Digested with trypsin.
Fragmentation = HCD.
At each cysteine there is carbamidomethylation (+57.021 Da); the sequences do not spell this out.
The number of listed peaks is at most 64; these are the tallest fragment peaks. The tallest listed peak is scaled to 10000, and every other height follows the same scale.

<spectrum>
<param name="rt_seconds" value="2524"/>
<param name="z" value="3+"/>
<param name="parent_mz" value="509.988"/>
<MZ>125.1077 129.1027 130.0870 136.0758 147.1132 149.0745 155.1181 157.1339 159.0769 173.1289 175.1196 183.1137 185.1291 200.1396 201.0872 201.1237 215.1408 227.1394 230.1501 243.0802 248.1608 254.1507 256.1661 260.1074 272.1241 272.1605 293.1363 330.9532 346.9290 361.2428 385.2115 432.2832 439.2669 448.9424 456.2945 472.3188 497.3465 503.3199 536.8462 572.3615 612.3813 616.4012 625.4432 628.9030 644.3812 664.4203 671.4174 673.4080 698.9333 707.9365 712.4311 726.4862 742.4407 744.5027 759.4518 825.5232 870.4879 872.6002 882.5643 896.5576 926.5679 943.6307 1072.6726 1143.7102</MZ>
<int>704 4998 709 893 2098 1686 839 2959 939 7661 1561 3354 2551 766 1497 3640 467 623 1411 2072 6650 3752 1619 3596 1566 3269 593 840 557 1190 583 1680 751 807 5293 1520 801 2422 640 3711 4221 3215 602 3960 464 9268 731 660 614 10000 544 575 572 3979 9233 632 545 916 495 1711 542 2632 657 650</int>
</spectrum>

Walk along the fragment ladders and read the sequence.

Precursor m/z 509.988, charge 3+, neutral mass 1526.942 Da.

y series (read from the C-terminus; start 19.018, water plus a proton):
y1 147.1132: +128.0954 = K
y2 248.1608: +101.0476 = T
y3 361.2428: +113.0820 = L/I
y4 432.2832: +71.0404 = A
y5 503.3199: +71.0367 = A
y6 616.4012: +113.0813 = L/I
y7 744.5027: +128.1015 = K
y8 872.6002: +128.0975 = K
y9 943.6307: +71.0305 = A
y10 1072.6726: +129.0419 = E
y11 1143.7102: +71.0376 = A
Delta (MH+ - last y): 384.24 = residues left unassigned

With a proton (1.007) as the starting point, the b ladder from the N-terminus reads:
b2 201.1237: +200.1164 = tentatively L/I + S, or T + V, order unknown
b3 272.1605: +71.0368 = A

Across the two ladders, b 272.1605 to the complement of y 1143.7102: 113.09 = L/I

From these steps alone: <gap 200.1164>ALAEAKKLAALTK. Any L could be I.

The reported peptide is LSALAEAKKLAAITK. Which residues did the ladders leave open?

200.1164: LS, 200.116 by calculation
The whole peptide comes to 1526.940 Da, against 1526.942 measured.

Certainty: 99%
What each peak is: 129.10: y1-H2O; 130.09: y1-NH3; 147.11: y1; 157.13: internal AL-CO; 159.08: internal SA; 173.13: a2; 183.11: b2-H2O; 185.13: internal AL; 200.14: internal AK; 201.09: internal AE; 201.12: b2; 215.14: internal IT; 230.15: y2-H2O; 248.16: y2; 254.15: b3-H2O; 256.17: internal ALA; 272.12: internal AEA; 272.16: b3; 361.24: y3; 385.21: internal ALAE; 432.28: y4; 472.32: y9++; 503.32: y5; 536.85: y10++; 572.36: y11++; 616.40: y6; 628.90: y12++; 664.42: y13++; 698.93: y14-H2O++; 707.94: y14++; 726.49: y7-H2O; 744.50: y7; 872.60: y8; 943.63: y9; 1072.67: y10; 1143.71: y11